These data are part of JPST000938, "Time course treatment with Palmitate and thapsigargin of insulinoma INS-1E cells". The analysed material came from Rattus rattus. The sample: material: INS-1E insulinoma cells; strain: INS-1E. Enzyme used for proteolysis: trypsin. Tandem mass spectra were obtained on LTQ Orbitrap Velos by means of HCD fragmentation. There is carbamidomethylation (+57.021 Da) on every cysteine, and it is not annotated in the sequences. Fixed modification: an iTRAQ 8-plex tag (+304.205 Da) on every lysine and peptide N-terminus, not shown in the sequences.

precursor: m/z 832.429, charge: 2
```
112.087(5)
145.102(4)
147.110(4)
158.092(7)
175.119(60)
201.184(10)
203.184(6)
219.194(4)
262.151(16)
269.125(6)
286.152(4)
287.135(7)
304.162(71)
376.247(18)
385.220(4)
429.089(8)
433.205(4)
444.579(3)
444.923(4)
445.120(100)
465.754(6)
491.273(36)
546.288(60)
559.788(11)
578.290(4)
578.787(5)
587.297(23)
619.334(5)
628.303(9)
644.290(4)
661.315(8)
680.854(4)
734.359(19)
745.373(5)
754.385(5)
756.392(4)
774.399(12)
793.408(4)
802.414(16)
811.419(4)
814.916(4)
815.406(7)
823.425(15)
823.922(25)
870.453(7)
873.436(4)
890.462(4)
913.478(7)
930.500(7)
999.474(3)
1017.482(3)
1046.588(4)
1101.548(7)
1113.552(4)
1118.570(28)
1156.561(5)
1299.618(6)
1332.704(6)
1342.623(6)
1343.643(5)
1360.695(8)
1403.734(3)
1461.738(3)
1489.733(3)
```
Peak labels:
- 175.119: y1 +R
- 304.162: y2 +E
- 433.205: y3 +E
- 546.288: y4 +L
- 661.315: y5 +D
- 774.399: y6 +L
- 930.500: y7 +R
- 465.754: y7 2+
- 587.297: y9 2+ +QD
- 376.247: b1 +A
- 491.273: b2 +D
- 619.334: b3 +Q
- 734.359: b4 +D
- 890.462: b5 +R
- 1118.570: b7 +LD
- 559.788: b7 2+
- 1360.695: b9 +LE
- 680.854: b9 2+
- 1489.733: b10 +E
- 745.373: b10 2+
- 158.092: y1-NH3
- 286.152: y2-H2O
- 287.135: y2-NH3
- 644.290: y5-NH3
- 756.392: y6-H2O
- 913.478: y7-NH3
- 1156.561: y9-NH3
- 578.290: y9-H2O 2+
- 578.787: y9-NH3 2+
- 873.436: b5-NH3
- 1101.548: b7-NH3
- 1332.704: a9
- 1461.738: a10
- 823.425: precursor-H2O 2+
- 823.922: precursor-NH3 2+
- 385.220: int. DRL
- 112.087: imm R-NH3
Rank 1: ADQDRLDLEER
P(correct): 99%
Alternative assignments: none
Modifications: only the fixed ones
Formula: C61[13C]7H114N21[15N]O26
Share of listed intensity explained: 67%
Backbone bonds with an ion: 10 of 10
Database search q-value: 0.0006
Measured neutral mass: 1662.843 Da
Residues whose order the peaks leave open: none